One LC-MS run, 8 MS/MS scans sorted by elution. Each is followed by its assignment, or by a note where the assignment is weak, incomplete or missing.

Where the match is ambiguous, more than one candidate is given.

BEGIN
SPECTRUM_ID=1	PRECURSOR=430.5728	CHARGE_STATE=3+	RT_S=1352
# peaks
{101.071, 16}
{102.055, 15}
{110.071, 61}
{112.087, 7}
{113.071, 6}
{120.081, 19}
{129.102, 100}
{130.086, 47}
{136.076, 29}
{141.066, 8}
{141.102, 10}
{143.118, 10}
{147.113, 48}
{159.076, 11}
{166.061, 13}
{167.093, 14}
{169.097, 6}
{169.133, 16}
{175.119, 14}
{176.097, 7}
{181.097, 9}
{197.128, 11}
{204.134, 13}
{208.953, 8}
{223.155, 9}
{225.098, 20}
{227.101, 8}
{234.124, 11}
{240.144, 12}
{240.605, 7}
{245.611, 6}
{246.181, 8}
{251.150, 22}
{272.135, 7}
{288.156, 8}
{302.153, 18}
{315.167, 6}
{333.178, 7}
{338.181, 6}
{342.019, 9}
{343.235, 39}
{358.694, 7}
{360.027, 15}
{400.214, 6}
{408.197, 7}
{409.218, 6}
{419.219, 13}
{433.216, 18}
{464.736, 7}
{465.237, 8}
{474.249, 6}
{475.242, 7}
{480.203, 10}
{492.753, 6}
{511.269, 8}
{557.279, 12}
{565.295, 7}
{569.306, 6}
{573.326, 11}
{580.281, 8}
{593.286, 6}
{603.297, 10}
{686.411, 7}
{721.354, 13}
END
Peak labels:
| m/z | ion |
|---|---|
| 129.102 | y1-H2O |
| 110.071 | immonium H |
| 147.113 | y1 |
| 130.086 | y1-NH3 |
| 343.235 | y3 |
| 251.150 | b2 |
| 302.153 | b5 2+ |
| 101.071 | immonium Q |
| 102.055 | immonium E |
| 573.326 | y5 |
| 603.297 | b5 |
| 223.155 | a2 |
| 465.237 | b8-H2O 2+ iso1 |
| 246.181 | y2 |
| 511.269 | y9-NH3 2+ |
| 358.694 | b6 2+ |
| 475.242 | b4 |
| 464.736 | b8-H2O 2+ |
| 686.411 | y6 |
| 400.214 | b7-H2O 2+ |
| 338.181 | b3 |
| 409.218 | b7 2+ |
Best candidate: LHSHQLTEPVK selected as M+1 [firm]
Modified residues: none; Molecular formula: C57H93N17O17; Residues whose order the peaks leave open: L1-H2

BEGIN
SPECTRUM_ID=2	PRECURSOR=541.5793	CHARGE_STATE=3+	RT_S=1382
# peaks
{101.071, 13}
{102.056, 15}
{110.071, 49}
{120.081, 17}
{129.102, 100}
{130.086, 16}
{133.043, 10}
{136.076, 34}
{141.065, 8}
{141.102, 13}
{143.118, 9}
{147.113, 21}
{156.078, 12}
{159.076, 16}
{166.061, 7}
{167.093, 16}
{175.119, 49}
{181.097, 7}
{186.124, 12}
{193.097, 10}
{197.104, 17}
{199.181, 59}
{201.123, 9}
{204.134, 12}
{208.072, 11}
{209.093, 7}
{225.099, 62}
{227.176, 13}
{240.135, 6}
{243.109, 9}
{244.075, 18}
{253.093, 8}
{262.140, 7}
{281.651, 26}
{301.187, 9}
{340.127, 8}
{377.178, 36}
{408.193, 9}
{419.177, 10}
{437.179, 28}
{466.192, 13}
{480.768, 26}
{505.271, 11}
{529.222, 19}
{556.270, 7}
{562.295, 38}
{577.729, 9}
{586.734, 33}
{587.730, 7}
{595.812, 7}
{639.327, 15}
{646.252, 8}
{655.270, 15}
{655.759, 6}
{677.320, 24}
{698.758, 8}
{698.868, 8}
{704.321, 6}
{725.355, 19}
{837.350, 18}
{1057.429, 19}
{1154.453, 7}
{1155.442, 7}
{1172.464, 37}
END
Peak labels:
| m/z | ion |
|---|---|
| 225.099 | int(SH) |
| 199.181 | a2 |
| 175.119 | y1 |
| 110.071 | immonium H |
| 562.295 | y5 |
| 1172.464 | y10 |
| 377.178 | y3 |
| 136.076 | immonium Y |
| 586.734 | y10 2+ |
| 437.179 | y11 3+ |
| 281.651 | y5 2+ |
| 677.320 | y6 |
| 1057.429 | y9 |
| 529.222 | y9 2+ |
| 837.350 | y7 |
| 197.104 | int(SH-CO) |
| 655.270 | y11 2+ |
| 466.192 | y12 3+ |
| 227.176 | b2 |
| 186.124 | int(GK) |
| 505.271 | y4 |
| 419.177 | y7 2+ |
| 133.043 | immonium C(cam) |
| 201.123 | int(IS) |
| 577.729 | y10-H2O 2+ |
| 253.093 | int(HN[Deamidated]) |
| 340.127 | int(SHN[Deamidated]) |
| 646.252 | y11-H2O 2+ |
| 1154.453 | y10-H2O |
| 1155.442 | y10-NH3 |
Best candidate: LISHN[Deamidated]GYC[Carbamidomethyl]DGKSDR [firm]
Modified residues: deamidation on N5 and carbamidomethylation on C8; Molecular formula: C66H103N21O25S; Error: +0.4 ppm; Residues whose order the peaks leave open: G6-Y7, S12-D13

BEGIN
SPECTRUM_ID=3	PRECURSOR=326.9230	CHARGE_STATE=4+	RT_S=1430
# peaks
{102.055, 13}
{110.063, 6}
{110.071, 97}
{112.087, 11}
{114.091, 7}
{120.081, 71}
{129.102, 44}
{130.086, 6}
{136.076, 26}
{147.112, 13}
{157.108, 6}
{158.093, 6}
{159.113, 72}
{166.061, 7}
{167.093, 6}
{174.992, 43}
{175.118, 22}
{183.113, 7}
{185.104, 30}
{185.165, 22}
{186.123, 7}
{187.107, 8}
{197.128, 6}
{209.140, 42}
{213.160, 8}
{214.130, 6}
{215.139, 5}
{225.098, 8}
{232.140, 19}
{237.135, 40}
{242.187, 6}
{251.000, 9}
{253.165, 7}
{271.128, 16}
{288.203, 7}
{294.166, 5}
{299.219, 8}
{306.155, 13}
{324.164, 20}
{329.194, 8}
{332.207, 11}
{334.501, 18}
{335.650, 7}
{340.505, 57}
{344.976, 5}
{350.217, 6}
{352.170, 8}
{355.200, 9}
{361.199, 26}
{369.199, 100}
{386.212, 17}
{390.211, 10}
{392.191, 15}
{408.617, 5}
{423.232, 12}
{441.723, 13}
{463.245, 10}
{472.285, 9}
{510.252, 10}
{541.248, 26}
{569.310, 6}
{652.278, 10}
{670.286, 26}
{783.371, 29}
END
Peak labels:
| m/z | ion |
|---|---|
| 369.199 | y2 |
| 110.071 | immonium H |
| 159.113 | a2 |
| 340.505 | y8 3+ |
| 209.140 | int(VH-CO) |
| 237.135 | int(VH) |
| 185.104 | y2 2+ |
| 783.371 | y6 |
| 670.286 | y5 |
| 541.248 | y4 |
| 185.165 | int(VI-CO) |
| 175.118 | y1 |
| 324.164 | int(SVH) |
| 271.128 | y4 2+ |
| 392.191 | y6 2+ |
| 102.055 | immonium E |
| 441.723 | y7 2+ |
| 306.155 | int(SVH-H2O) |
| 423.232 | b4 |
| 112.087 | immonium R-NH3 |
| 510.252 | y8 2+ |
| 652.278 | y5-H2O |
| 187.107 | b2 |
| 213.160 | int(VI) |
| 352.170 | y2-NH3 |
| 335.650 | y5 2+ |
| 157.108 | y1-H2O |
| 350.217 | int(HVI) |
| 158.093 | y1-NH3 |
Best candidate: VSVHVIEGDH[Carbamidomethyl]R [fair]

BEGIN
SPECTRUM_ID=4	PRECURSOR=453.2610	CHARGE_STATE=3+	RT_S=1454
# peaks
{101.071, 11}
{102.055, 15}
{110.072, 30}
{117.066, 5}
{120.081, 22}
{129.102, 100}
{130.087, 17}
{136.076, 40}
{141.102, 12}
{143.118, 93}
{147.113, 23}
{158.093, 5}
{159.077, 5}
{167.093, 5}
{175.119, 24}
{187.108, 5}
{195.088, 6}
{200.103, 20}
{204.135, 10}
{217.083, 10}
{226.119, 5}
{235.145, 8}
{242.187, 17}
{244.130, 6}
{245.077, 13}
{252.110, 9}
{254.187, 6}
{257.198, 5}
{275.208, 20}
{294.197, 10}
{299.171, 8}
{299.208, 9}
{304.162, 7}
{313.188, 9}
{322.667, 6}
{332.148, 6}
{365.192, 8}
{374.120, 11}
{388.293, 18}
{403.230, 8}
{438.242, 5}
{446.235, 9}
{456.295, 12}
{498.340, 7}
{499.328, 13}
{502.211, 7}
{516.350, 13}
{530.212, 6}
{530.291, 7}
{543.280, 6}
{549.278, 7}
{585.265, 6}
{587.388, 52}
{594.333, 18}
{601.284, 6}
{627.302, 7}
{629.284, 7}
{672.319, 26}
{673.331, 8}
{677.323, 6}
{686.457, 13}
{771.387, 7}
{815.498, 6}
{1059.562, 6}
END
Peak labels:
| m/z | ion |
|---|---|
| 129.102 | y1-H2O |
| 143.118 | a1 |
| 587.388 | y5 |
| 672.319 | b5 |
| 147.113 | y1 |
| 200.103 | int(AQ) |
| 275.208 | y2 |
| 594.333 | y10 2+ |
| 388.293 | y3 |
| 130.087 | y1-NH3 |
| 242.187 | int(LK) |
| 102.055 | immonium E |
| 686.457 | y6 |
| 499.328 | y4-NH3 |
| 245.077 | int(DE) |
| 516.350 | y4 |
| 141.102 | b2-H2O 2+ |
| 101.071 | immonium Q |
| 374.120 | int(DEE) |
| 217.083 | int(DE-CO) |
| 294.197 | y5 2+ |
| 313.188 | int(AQL) |
| 299.208 | b2 |
| 299.171 | int(VAQ) |
| 502.211 | int(KDEE) |
| 498.340 | y4-H2O |
| 771.387 | b6 |
| 530.291 | y9 2+ |
| 543.280 | b4 |
| 815.498 | y7 |
| 244.130 | int(KD) |
| 1059.562 | y9 |
| 257.198 | y2-H2O |
Best candidate: [Carbamidomethyl]-LKDEEVAQLKK [good]
Modified residues: carbamidomethylation on the N-terminus; Molecular formula: C59H104N16O20; Error: -0.1 ppm; Residues whose order the peaks leave open: D3-E4

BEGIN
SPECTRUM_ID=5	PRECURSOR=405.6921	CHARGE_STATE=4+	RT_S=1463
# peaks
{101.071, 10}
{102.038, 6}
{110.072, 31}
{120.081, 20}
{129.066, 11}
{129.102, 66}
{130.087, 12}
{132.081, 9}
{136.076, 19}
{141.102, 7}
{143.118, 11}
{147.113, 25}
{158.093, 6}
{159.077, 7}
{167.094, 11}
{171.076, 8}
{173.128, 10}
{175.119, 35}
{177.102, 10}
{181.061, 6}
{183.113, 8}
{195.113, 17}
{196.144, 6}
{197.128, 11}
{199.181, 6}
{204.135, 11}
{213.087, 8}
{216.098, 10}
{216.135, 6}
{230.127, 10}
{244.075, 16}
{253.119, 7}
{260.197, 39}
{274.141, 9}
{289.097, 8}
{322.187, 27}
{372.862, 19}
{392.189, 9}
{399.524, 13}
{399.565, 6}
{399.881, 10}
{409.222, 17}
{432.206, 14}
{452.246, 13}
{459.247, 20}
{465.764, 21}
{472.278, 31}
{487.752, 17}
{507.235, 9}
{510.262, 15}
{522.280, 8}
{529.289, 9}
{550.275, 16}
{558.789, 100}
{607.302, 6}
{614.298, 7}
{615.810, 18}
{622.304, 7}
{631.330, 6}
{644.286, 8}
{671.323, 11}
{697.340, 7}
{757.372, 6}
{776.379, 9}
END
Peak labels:
| m/z | ion |
|---|---|
| 558.789 | y9 2+ |
| 175.119 | y1 |
| 110.072 | immonium H |
| 322.187 | y2 |
| 459.247 | y3 |
| 120.081 | immonium F |
| 372.862 | y9 3+ |
| 136.076 | immonium Y |
| 615.810 | y10 2+ |
| 550.275 | y9-NH3 2+ |
| 510.262 | y8 2+ |
| 230.127 | y3 2+ |
| 776.379 | y6 |
| 289.097 | b2 |
| 622.304 | y4 |
| 607.302 | y10-NH3 2+ |
| 158.093 | y1-NH3 |
Best candidate: [Carbamyl]-MNTNPSRGPYHFR [good]
Modified residues: carbamylation on the N-terminus; Molecular formula: C69H102N24O20S; Error: -1.8 ppm; Residues whose order the peaks leave open: M1-N2, S6-R7, G8-P9

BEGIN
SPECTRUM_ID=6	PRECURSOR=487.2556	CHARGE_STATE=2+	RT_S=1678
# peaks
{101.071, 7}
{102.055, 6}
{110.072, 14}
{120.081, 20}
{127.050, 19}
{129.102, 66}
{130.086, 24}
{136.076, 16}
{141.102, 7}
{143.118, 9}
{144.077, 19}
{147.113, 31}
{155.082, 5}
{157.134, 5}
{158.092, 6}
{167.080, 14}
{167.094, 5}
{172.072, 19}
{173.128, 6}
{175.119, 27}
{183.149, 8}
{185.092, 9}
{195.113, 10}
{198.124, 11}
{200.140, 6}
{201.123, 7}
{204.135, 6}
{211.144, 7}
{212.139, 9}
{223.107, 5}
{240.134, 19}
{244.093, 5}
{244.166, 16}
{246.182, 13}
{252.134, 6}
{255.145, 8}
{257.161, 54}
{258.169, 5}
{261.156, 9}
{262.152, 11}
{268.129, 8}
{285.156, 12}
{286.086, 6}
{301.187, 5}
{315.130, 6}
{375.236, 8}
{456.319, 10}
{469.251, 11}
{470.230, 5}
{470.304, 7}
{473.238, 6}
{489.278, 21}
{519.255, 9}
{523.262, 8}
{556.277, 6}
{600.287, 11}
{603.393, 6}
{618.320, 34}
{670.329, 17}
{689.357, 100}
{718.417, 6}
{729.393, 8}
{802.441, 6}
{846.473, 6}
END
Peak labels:
| m/z | ion |
|---|---|
| 689.357 | y6 |
| 257.161 | a2 |
| 618.320 | y5 |
| 175.119 | y1 |
| 489.278 | y4 |
| 172.072 | b1 |
| 144.077 | a1 |
| 285.156 | b2 |
| 262.152 | y2 |
| 268.129 | b2-NH3 |
| 375.236 | y3 |
| 102.055 | immonium E |
| 315.130 | int(AEN) |
| 802.441 | y7 |
| 158.092 | y1-NH3 |
Best candidate: [Carbamidomethyl]-NLAENISR [good]
Modified residues: carbamidomethylation on the N-terminus; Molecular formula: C39H68N14O15; Error: -2.3 ppm; Residues whose order the peaks leave open: none

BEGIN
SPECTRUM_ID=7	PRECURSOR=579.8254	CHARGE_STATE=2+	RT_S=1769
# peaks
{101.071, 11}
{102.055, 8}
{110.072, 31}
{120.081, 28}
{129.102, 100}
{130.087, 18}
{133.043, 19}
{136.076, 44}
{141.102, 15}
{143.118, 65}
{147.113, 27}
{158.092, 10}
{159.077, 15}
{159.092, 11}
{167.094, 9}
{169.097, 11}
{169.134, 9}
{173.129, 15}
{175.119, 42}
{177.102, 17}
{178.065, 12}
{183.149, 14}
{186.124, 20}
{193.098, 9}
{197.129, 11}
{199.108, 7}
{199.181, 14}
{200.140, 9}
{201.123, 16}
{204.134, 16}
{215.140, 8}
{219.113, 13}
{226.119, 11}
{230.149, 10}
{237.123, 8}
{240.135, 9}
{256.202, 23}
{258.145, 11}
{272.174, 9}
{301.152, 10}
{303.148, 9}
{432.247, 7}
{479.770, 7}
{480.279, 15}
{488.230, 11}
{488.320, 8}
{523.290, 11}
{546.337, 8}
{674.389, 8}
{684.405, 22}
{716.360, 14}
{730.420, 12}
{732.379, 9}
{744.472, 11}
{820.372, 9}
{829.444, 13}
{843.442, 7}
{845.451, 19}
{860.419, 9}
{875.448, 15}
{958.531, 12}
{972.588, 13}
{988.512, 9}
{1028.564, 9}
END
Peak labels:
| m/z | ion |
|---|---|
| 129.102 | y1-H2O |
| 147.113 | y1 |
| 845.451 | y6 |
| 130.087 | y1-NH3 |
| 201.123 | b2 |
| 173.129 | a2 |
| 958.531 | y7 |
| 730.420 | y5 |
| 523.290 | y8 2+ |
| 101.071 | immonium Q |
| 479.770 | y7 2+ |
Best candidate: LSLDE[Carbamidomethyl]LQRK [speculative]

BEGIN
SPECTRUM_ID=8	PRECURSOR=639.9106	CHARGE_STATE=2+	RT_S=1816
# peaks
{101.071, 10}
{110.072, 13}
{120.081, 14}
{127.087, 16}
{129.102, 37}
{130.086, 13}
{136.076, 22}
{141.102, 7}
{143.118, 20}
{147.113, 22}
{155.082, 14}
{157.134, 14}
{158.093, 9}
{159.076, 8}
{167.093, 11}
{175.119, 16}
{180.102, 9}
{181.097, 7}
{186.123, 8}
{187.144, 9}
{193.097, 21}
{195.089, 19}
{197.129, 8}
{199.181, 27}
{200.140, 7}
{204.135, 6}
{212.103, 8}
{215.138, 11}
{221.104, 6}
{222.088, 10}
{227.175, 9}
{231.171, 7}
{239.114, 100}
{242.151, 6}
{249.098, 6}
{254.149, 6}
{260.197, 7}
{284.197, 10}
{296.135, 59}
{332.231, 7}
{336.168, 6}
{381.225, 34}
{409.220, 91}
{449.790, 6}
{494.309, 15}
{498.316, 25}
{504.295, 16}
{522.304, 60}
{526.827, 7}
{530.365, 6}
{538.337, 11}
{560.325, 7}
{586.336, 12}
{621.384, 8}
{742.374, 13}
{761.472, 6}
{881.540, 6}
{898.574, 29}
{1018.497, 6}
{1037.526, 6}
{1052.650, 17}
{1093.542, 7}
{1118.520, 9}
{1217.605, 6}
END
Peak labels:
| m/z | ion |
|---|---|
| 129.102 | y1-H2O |
| 898.574 | y8 |
| 199.181 | a2 |
| 498.316 | y9 2+ |
| 147.113 | y1 |
| 1052.650 | y10 |
| 130.086 | y1-NH3 |
| 284.197 | b3 |
| 227.175 | b2 |
| 332.231 | y2 |
| 526.827 | y10 2+ |
| 530.365 | y4 |
| 881.540 | y8-NH3 |
| 449.790 | y8 2+ |
Best candidate: LIGPPSAIVVK[Carbamidomethyl]K [fair]

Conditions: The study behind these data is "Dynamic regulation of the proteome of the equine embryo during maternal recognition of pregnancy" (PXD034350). Sample species: Equus caballus. The sample: material: embryo (conceptus). Protein cleavage by trypsin. Precursors were fragmented using HCD; instrument: Q Exactive HF.